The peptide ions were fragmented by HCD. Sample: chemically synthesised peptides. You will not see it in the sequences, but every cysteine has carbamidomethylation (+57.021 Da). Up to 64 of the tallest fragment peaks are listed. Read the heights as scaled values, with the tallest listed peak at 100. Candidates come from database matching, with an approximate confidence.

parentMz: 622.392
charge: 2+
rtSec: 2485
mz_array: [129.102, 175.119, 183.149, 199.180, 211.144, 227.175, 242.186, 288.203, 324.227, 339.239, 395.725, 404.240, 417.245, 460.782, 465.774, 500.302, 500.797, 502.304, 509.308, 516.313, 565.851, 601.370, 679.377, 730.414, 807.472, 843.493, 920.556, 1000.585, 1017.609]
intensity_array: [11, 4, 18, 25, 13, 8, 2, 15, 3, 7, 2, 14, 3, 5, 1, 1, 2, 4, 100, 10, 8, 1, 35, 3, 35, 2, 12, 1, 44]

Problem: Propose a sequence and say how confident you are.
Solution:
1) LLPLKYVELR [very high, 99%]

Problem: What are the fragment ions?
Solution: 175.119 (y1), 183.149 (int(LP-CO)), 199.180 (a2), 211.144 (int(LP)), 227.175 (b2), 242.186 (int(LK)), 288.203 (y2), 324.227 (b3), 339.239 (int(PLK)), 395.725 (y6-NH3++), 404.240 (y6++), 417.245 (y3), 460.782 (y7++), 500.302 (y8-H2O++), 500.797 (y8-NH3++), 502.304 (int(PLKY)), 509.308 (y8++), 516.313 (y4), 565.851 (y9++), 601.370 (int(PLKYV)), 679.377 (y5), 730.414 (int(PLKYVE)), 807.472 (y6), 920.556 (y7), 1000.585 (y8-NH3), 1017.609 (y8)

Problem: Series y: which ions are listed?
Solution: y1, y2, y3, y4, y5, y6, y7, y8 and y9.

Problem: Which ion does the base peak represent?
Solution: The peak at m/z 509.308 comes from y8++, that is, the last 8 residues (PLKYVELR), charge 2+.

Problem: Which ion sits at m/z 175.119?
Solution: m/z 175.119: y1, the last residue (R), charge 1+.